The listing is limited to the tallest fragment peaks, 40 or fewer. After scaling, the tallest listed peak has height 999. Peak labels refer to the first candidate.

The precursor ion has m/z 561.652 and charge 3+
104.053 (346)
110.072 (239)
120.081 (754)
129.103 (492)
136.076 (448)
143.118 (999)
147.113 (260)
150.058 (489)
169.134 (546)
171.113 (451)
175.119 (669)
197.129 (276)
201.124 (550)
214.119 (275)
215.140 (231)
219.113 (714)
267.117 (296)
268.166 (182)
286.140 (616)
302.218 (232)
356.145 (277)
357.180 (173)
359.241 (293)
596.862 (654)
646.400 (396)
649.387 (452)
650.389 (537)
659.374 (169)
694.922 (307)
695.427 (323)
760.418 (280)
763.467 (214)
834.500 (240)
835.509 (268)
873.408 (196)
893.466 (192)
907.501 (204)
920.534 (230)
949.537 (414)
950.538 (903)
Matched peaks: y1 (175.119), y11²⁺ (596.862), immonium Y (136.076), y12²⁺ (646.400), immonium M (104.053), y13²⁺ 13C (695.427), y13²⁺ (694.922), a2 (267.117), y3 (359.241), y8-NH3 (920.534), PVA internal (268.166)
Proposed peptide: YMPVAALPLRPDLAR, fairly high, 90%
Elemental formula: C77H127N21O19S
Explained intensity: 26%
Cleavages seen: 5 of 14
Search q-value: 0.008
Organism: Neurospora crassa

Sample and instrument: The specimen is from Neurospora crassa. Recorded for this sample: strain: FGSC 2489; genotype: wild type; medium: Vogel's salts, pre-grown on 2% sucrose; treatment: D-galacturonic acid + L-rhamnose; dose: 1 mM each; time: 2 minute. For digestion, trypsin was used. Measurements were performed with Q Exactive as the instrument.